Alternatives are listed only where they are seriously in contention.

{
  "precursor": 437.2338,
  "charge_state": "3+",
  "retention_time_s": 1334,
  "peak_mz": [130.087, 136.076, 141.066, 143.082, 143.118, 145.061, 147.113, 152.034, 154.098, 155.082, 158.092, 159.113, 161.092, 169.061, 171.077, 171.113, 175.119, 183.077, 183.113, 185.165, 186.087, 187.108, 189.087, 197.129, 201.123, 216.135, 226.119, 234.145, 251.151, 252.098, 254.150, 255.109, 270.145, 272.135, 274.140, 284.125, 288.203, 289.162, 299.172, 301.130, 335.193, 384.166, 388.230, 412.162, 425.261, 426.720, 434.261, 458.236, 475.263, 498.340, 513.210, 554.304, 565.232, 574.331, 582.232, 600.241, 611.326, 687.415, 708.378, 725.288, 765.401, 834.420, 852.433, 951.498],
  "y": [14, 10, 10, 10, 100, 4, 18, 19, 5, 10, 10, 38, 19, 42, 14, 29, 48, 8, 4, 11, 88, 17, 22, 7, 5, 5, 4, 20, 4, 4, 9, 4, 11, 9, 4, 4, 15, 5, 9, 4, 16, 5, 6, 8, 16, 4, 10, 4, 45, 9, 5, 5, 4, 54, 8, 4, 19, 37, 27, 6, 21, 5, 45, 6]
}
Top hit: AVTSVSGPGEHLR
Certainty: 99%
Other candidates: none close
PTMs: none
Theoretical neutral mass: 1308.6786 Da
Error: +0.7 ppm
Matched intensity: 35%
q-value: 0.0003
From protein: Thrombospondin-3 (THBS3, A0A5F5PWI9)
Taxon: Equus caballus
Neutral mass: 1308.680 Da
Order taken from the database: A1-V2, T3-S4
What each peak is:
  143.118 a2
  158.092 y1-NH3
  171.113 b2
  175.119 y1
  254.150 b3-H2O
  274.140 int SVS
  284.125 int PGE
  288.203 y2
  425.261 y3
  426.720 y8 2+
  554.304 y4
  611.326 y5
  708.378 y6
  765.401 y7
  834.420 y8-H2O
  852.433 y8
  951.498 y9
Likely co-fragmented peptide: GQIVSVNR (2+), giving b2 186.087, y2 289.162, b3 299.172, y3 388.230, y4 475.263, y5 574.331, y6 687.415

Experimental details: Sample: Equus caballus. Sample details: material: synovial fluid; health: osteoarthritis; extract: ProteoMiner low-abundance protein enrichment, on-bead tryptic digest. The protease here was trypsin. Spectra from Q Exactive.